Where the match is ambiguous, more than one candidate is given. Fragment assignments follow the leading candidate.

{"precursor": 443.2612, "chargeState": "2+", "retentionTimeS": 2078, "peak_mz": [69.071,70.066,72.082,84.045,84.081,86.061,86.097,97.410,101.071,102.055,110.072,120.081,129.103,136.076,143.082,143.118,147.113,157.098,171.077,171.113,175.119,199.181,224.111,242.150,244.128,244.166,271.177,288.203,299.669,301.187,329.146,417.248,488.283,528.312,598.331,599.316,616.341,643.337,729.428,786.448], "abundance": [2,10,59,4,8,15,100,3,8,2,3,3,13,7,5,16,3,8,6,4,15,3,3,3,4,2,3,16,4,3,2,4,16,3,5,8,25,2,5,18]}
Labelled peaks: 175.119 y1, 288.203 y2, 417.248 y3, 488.283 y4, 616.341 y5, 729.428 y6, 786.448 y7, 157.098 b2, 271.177 y2-NH3, 599.316 y5-NH3, 299.669 y5-H2O++, 129.103 a2, 143.118 int(GI-CO), 171.113 int(GI), 242.150 int(IQ), 329.146 int(QAE), 72.082 imm(V), 84.045 imm(E-H2O), 86.097 imm(L/I), 101.071 imm(Q), 102.055 imm(E)
Candidates:
1. VGIQAEIR | 0.99
Monoisotopic mass: 884.5080 Da
Precursor error: -0.1 ppm
Share of listed intensity explained: 79%
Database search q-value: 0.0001
Neutral mass: 884.508 Da
Order not fixed by the main ion series: none

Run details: The proteins had been digested by trypsin. Acquisition details: instrument Q Exactive, fragmentation HCD.